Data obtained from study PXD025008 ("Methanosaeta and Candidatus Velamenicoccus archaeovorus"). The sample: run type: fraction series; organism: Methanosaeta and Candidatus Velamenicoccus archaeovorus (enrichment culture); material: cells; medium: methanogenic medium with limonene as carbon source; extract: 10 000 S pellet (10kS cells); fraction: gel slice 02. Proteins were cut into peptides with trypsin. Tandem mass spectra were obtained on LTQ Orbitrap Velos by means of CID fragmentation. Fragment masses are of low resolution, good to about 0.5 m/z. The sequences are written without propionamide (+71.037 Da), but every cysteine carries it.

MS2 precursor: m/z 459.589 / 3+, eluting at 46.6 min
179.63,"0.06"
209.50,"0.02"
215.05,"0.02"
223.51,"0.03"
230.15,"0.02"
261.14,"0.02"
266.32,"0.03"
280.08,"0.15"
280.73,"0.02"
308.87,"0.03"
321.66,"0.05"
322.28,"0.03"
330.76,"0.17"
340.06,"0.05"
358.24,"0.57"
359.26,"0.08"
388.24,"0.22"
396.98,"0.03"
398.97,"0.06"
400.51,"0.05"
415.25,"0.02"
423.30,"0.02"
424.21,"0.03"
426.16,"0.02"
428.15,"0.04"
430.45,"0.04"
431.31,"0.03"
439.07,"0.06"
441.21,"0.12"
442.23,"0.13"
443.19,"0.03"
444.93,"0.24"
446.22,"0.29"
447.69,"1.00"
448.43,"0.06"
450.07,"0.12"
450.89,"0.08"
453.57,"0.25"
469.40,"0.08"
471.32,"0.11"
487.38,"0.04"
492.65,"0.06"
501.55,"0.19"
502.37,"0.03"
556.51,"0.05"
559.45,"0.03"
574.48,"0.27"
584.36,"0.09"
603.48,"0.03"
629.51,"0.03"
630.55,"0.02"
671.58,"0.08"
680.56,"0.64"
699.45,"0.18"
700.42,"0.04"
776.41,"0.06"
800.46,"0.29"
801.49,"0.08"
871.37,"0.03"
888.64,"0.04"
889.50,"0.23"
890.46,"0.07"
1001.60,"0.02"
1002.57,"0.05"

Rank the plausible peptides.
{"QTPHITDLLPGGK": "very strong"}

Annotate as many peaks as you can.
179.63 y(4)++
230.15 b(2)+
261.14 y(3)+
330.76 b(6)-H2O++
358.24 y(4)+
359.26 y(4)+ isotope
388.24 b(7)-H2O++
444.93 b(8)-H2O++
446.22 b(4)-H2O+
471.32 y(5)+
501.55 b(9)-H2O++
574.48 y(11)++
584.36 y(6)+
699.45 y(7)+
700.42 y(7)+ isotope
776.41 b(7)-NH3+
800.46 y(8)+
801.49 y(8)+ isotope
889.50 b(8)-NH3+
890.46 b(8)-NH3+ isotope
1001.60 b(9)-H2O+
1002.57 b(9)-NH3+

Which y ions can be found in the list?
y3, y4, y5, y6, y7, y8 and y11.

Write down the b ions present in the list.
b2.

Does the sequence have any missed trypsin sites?
Missed cleavages: none.